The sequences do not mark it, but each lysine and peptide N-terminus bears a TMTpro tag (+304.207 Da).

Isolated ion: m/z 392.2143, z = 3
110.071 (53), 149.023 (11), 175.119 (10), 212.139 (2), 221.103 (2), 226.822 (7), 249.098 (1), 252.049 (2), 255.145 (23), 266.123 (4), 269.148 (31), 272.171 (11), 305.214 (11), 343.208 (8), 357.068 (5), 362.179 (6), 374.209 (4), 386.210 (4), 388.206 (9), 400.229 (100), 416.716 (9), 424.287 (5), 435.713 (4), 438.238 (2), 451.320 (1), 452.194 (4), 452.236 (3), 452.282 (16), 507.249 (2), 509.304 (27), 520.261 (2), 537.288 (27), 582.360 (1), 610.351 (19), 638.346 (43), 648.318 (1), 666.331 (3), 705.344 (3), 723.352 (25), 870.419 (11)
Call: FGEHGAPR
Reliability: almost certain, 99%
Other possibilities: none
Mods: only the fixed ones
Chemical formula: C46[13C]7H80N14[15N]2O14
Calculated monoisotopic mass: 1173.6215 Da
Precursor error: -0.4 ppm
Share of listed intensity explained: 88%
Bond coverage: 7 of 7
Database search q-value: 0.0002
Neutral mass: 1173.621 Da
Order taken from the database: none
Peak identities:
400.229  y4
110.071  immonium H
638.346  b3
269.148  y5^2+
509.304  b2
537.288  y5
723.352  y7
255.145  y2-17
610.351  a3
452.282  b1
305.214  tag ion
272.171  y2
175.119  y1
416.716  b5^2+
388.206  b4^2+
343.208  y3
362.179  y7^2+
424.287  a1
386.210  prec-18^3+
266.123  int. HGA
666.331  y6
705.344  y7-18
452.236  b6^2+
520.261  y5-17
648.318  y6-18

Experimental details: The sample was taken from Bdellovibrio bacteriovorus HD100. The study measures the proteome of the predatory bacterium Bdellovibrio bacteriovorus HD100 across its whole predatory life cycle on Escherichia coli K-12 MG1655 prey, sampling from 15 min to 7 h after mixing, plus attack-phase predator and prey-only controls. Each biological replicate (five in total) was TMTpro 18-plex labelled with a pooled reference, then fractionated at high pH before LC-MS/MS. Proteins were digested with trypsin. The instrument was Orbitrap Fusion Lumos.